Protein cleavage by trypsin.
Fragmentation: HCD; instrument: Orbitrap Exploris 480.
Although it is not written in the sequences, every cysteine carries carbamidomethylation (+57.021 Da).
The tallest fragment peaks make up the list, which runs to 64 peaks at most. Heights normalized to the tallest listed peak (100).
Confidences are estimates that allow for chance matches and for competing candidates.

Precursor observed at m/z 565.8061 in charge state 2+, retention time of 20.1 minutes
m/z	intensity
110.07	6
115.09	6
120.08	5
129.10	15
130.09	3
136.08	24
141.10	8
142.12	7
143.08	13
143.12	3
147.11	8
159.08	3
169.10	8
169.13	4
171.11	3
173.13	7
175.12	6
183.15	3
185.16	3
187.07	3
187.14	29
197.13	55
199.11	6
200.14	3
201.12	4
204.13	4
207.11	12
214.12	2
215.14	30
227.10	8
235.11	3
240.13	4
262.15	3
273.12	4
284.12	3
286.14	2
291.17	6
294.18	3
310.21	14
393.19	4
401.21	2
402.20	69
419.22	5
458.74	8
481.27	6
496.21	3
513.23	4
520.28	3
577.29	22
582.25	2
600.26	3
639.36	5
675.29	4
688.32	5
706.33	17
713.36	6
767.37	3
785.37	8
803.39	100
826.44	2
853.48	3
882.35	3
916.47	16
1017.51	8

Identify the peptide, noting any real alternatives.
ITLPEGTQSGK, probability 99%

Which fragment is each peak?
147.11 -> y1; 204.13 -> y2; 291.17 -> y3; 419.22 -> y4; 520.28 -> y5; 577.29 -> y6; 706.33 -> y7; 803.39 -> y8; 402.20 -> y8++; 916.47 -> y9; 458.74 -> y9++; 1017.51 -> y10; 215.14 -> b2; 129.10 -> y1-H2O; 130.09 -> y1-NH3; 401.21 -> y4-H2O; 688.32 -> y7-H2O; 785.37 -> y8-H2O; 393.19 -> y8-H2O++; 197.13 -> b2-H2O; 310.21 -> b3-H2O; 187.14 -> a2; 159.08 -> int(GT); 187.07 -> int(EG); 199.11 -> int(PE-CO); 227.10 -> int(PE); 273.12 -> int(QSG); 284.12 -> int(PEG); 513.23 -> int(PEGTQ); 600.26 -> int(PEGTQS)